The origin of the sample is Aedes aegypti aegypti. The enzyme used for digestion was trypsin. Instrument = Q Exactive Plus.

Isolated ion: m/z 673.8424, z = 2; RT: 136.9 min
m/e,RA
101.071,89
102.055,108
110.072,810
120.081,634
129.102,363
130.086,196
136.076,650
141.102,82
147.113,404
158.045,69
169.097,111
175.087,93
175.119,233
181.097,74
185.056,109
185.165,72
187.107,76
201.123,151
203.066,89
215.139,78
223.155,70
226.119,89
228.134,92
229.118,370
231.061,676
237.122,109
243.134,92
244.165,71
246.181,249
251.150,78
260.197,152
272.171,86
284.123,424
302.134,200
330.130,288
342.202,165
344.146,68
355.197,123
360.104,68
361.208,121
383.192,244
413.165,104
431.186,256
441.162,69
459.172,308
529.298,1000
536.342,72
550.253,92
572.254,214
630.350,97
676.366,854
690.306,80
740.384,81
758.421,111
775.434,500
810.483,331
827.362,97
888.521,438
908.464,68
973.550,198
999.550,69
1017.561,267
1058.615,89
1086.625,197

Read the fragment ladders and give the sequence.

Precursor m/z 673.8424, charge 2+, neutral mass 1345.670 Da.

Start at 19.018 (water plus a proton) and follow the y series from the C-terminus:
y1 147.113: +128.095 = K
y2 246.181: +99.068 = V
y3 361.208: +115.027 = D
y5 529.298: +168.090 = a gap that may be A + P (this step gives no order)
y6 676.366: +147.068 = F
y7 775.434: +99.068 = V
y8 888.521: +113.087 = L/I
y9 1017.561: +129.040 = E
End of the y ladder to MH+: 329.12 = an unresolved gap

b series, N-terminal end first, starting from the mass of a proton (1.007):
b2 231.061: +230.054 = possibly D + D
b3 330.130: +99.069 = V
b4 459.172: +129.042 = E
b5 572.254: +113.082 = L/I

Combined: (230.054 Da)VELVF(168.090 Da)DVK. These steps give only the mass of each gap. L is written for L/I.

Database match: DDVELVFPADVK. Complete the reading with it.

230.054: DD, 230.054 by calculation
168.090: PA, 168.090 by calculation
Whole peptide: calculated 1345.677 Da, measured 1345.670.

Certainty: 0.99
Fragment matches: 102.055 immonium E | 120.081 immonium F | 129.102 y1-18 | 130.086 y1-17 | 141.102 internal PA-28 | 147.113 y1 | 169.097 internal PA | 201.123 internal VE-28 | 203.066 a2 | 215.139 internal EL-28 | 229.118 internal VE | 231.061 b2 | 243.134 internal EL | 246.181 y2 | 284.123 internal PAD | 302.134 a3 | 330.130 b3 | 342.202 internal VEL | 344.146 internal DVE | 361.208 y3 | 383.192 internal PADV | 441.162 b4-18 | 459.172 b4 | 529.298 y5 | 572.254 b5 | 676.366 y6 | 775.434 y7 | 888.521 y8 | 999.550 y9-18 | 1017.561 y9